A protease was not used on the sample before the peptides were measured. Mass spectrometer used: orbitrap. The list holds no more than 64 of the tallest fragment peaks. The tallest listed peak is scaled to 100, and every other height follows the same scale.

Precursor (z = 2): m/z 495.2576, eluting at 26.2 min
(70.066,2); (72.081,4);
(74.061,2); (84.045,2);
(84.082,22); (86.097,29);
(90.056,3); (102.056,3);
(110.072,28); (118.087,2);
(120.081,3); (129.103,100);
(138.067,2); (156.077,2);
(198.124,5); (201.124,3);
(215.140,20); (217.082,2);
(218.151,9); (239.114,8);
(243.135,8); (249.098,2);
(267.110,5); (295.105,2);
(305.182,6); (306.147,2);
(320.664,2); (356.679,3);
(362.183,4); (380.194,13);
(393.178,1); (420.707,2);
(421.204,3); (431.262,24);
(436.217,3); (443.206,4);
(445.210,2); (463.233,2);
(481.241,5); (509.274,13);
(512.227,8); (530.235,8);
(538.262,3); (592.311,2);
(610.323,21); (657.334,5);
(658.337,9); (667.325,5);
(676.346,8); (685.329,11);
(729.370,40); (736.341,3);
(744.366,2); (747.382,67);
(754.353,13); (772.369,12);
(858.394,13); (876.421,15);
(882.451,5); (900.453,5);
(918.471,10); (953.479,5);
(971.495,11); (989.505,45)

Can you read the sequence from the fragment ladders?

Charge 2+ and m/z 495.2576 put the neutral mass of the precursor at 988.501 Da.

The y ions, taken from the C-terminus, build up from water plus a proton (19.018):
y1 90.056: +71.038 = A
y2 218.151: +128.095 = K
y3 305.182: +87.031 = S
y5 509.274: +204.092 = perhaps F + G (order unknown)
y6 610.323: +101.049 = T
y7 747.382: +137.059 = H
y8 876.421: +129.039 = E
MH+ exceeds the last y ion by 113.09, corresponding to L/I

Series: b; read from: N-terminus; start: a proton (1.007):
b2 243.135: +242.128 = perhaps E + L/I, or K + N (order unknown)
b3 380.194: +137.059 = H
b4 481.241: +101.047 = T
b5 538.262: +57.021 = G
b6 685.329: +147.067 = F
b7 772.369: +87.040 = S
b8 900.453: +128.084 = K
Going from the last b ion to the whole peptide (MH+ minus water): 71.04 = A

The assignment is LEHTGFSKA, and calculation gives its mass as 988.498 Da. The mass differences alone cannot distinguish L from I.

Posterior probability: 99%
Ions assigned: 747.382 is y7, 989.505 is precursor, 729.370 is y7-H2O, 86.097 is L/I immonium, 110.072 is H immonium, 84.082 is K-NH3 immonium, 610.323 is y6, 215.140 is a2, 876.421 is y8, 380.194 is b3, 509.274 is y5, 754.353 is b7-H2O, 772.369 is b7, 685.329 is b6, 218.151 is y2, 239.114 is internal-HT, 243.135 is b2, 305.182 is y3, 667.325 is b6-H2O, 900.453 is b8, 657.334 is a6, 882.451 is b8-H2O, 481.241 is b4, 267.110 is internal-EH, 443.206 is internal-HTGF, 362.183 is b3-H2O, 120.081 is F immonium, 538.262 is b5, 201.124 is y2-NH3, 102.056 is E immonium, 90.056 is y1, 74.061 is T immonium, 592.311 is y6-H2O, 249.098 is internal-EH-H2O, 744.366 is a7, 84.045 is E-H2O immonium, 463.233 is b4-H2O, 306.147 is internal-TGF, 393.178 is internal-TGFS